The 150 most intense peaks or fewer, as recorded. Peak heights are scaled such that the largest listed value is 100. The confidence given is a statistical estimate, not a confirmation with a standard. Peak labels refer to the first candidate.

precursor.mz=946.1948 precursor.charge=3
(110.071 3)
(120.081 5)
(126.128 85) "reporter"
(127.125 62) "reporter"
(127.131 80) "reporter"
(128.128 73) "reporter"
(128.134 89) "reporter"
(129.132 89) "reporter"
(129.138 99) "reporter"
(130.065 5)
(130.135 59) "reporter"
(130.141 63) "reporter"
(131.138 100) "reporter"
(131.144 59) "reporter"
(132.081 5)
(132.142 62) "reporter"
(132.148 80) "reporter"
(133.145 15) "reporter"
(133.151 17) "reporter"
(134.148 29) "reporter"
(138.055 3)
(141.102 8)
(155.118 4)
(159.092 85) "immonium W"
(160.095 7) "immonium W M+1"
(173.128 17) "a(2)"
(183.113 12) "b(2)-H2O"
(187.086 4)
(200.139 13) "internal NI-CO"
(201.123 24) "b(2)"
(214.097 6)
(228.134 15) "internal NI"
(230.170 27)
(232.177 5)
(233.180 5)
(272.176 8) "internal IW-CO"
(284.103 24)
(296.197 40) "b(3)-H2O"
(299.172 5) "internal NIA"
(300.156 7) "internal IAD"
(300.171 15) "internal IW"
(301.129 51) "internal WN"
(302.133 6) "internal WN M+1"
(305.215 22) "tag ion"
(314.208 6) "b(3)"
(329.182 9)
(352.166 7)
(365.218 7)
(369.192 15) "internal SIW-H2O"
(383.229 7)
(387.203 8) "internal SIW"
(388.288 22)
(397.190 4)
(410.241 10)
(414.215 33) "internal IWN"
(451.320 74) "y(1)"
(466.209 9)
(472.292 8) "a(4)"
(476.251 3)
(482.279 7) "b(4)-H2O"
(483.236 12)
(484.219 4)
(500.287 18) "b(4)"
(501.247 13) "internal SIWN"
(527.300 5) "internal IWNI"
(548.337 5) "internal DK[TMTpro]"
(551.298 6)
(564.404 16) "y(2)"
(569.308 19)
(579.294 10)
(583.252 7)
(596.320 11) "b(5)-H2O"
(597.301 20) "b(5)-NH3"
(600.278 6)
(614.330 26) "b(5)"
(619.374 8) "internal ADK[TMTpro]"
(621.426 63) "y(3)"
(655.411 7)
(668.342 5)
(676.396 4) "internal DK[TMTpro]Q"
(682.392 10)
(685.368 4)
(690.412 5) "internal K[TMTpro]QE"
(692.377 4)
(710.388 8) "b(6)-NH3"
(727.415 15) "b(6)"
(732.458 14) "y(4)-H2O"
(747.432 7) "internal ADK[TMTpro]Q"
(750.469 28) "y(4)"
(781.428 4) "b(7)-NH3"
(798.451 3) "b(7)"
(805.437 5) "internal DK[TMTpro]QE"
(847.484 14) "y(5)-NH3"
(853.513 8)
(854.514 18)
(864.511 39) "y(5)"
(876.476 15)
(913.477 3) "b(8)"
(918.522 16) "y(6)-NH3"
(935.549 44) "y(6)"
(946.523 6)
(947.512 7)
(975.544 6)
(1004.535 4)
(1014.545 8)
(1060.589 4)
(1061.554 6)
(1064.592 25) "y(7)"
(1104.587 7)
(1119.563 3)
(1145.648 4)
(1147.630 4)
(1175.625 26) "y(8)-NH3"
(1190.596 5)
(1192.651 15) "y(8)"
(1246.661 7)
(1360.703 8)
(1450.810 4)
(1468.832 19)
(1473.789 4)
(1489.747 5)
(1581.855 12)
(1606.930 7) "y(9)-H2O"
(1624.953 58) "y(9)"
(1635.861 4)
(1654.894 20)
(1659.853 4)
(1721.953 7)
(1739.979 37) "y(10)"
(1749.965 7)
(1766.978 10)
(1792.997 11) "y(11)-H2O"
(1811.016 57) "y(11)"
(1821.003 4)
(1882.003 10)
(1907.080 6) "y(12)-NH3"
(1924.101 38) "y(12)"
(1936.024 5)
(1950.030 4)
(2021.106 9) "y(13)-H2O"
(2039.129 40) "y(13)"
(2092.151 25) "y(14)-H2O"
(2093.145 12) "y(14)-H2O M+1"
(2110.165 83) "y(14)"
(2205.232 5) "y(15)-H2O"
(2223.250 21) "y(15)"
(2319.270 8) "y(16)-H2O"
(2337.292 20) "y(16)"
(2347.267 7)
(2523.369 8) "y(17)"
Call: LSIWNIADIADK[TMTpro]QEANEGLK[TMTpro] [99%]
Calculated mass: 2835.5628 Da; Intensity explained: 82%; Bonds covered: 18 of 19; Organism: Rattus norvegicus; Neutral mass: 2835.563 Da; Stretches of unproven order: L1-S2

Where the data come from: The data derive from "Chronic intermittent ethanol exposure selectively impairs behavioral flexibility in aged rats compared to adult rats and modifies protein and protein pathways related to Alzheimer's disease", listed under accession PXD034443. The origin of the sample is Rattus norvegicus. Recorded for this sample: material: hippocampus; time: young adult (8 weeks old at start); tmt mix: ethanol gavage and water gavage rats; fraction: 5. The digestion used trypsin. Run on Q Exactive HF.